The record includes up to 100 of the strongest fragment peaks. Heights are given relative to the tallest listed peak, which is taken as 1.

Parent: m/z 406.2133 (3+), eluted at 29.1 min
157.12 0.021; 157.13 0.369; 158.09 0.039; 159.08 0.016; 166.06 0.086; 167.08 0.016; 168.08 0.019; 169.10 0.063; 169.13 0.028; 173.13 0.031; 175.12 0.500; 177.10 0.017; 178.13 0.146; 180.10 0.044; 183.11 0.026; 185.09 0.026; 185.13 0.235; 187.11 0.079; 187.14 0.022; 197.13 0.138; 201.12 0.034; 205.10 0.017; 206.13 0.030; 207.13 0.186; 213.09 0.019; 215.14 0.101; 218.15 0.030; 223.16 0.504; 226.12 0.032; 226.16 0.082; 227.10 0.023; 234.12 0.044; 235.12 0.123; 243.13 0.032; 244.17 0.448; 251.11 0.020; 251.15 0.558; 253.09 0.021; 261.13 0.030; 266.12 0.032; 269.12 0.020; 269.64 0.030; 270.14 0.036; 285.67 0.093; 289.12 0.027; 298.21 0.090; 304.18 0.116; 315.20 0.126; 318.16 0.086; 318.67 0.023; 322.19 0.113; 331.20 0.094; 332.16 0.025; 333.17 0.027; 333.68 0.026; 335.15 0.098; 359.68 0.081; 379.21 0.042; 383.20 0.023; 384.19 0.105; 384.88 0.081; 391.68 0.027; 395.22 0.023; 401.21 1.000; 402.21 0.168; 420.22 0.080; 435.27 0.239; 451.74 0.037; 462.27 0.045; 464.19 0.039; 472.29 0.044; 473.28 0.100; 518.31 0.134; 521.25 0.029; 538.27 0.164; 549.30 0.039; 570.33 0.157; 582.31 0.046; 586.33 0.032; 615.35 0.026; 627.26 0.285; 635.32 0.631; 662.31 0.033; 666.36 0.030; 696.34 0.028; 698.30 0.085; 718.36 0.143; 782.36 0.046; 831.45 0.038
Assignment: HLAIM[Oxidation]PHPER (confidence 0.99)
Precursor mass error: -0.2 ppm | Share of listed intensity explained: 59% | Stretches of unproven order: H1-L2, P8-E9
Ion assignments: {"157.13": "int(LA-CO)", "158.09": "y1-NH3", "175.12": "y1", "185.13": "int(LA)", "223.16": "a2", "227.10": "int(PE)", "235.12": "int(PH)", "251.15": "b2", "261.13": "y4-NH3(2+)", "269.64": "y4(2+)", "298.21": "int(LAI)", "304.18": "b3-H2O", "322.19": "b3", "332.16": "int(AIM[Oxidation])", "359.68": "y6-CH4SO(2+)", "383.20": "y3-H2O", "384.19": "y3-NH3", "384.88": "p-CH4SO(3+)", "391.68": "y6(2+)", "401.21": "y3", "435.27": "b4", "518.31": "b5-CH4SO", "538.27": "y4", "582.31": "b5", "635.32": "y5", "718.36": "y6-CH4SO", "782.36": "y6", "831.45": "y7-CH4SO"}

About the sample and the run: Digest: trypsin. The mass spectrometer used for acquisition was Q Exactive.